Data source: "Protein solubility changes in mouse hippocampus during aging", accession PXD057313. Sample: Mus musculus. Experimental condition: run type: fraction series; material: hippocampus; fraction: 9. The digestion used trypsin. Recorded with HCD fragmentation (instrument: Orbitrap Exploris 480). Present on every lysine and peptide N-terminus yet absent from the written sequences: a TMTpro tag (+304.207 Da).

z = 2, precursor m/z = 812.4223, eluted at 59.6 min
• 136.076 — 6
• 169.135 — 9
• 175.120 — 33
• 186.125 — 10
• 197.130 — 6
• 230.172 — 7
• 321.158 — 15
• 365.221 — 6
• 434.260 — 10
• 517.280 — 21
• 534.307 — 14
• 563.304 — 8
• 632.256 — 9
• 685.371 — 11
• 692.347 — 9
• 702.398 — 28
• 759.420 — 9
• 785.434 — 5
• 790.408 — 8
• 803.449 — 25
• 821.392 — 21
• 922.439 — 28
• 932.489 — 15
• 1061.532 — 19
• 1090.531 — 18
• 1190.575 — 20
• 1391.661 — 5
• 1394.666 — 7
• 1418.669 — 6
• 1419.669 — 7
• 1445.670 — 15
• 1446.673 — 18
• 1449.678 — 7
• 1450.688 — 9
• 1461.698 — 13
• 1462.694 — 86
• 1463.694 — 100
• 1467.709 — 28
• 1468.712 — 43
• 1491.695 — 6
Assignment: EEEETPAPVYR
Conf.: 0.99
Modified residues: only the fixed ones
Bonds covered: 7 of 10
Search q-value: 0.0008
Protein's organism: Mus musculus
Residues the ladder does not order: P6-A7, P8-Y10
Annotation:
175.12	y1
702.40	y6
922.44	b5
803.45	y7
821.39	b4
517.28	y4-NH3
1190.58	y10
1061.53	y9
1090.53	b7
932.49	y8
321.16	y2-NH3
534.31	y4
685.37	y6-NH3
434.26	b1
692.35	b3
169.14	internal PV-CO
563.30	b2
365.22	internal PAPV
197.13	internal PV
136.08	imm(Y)
785.43	y7-H2O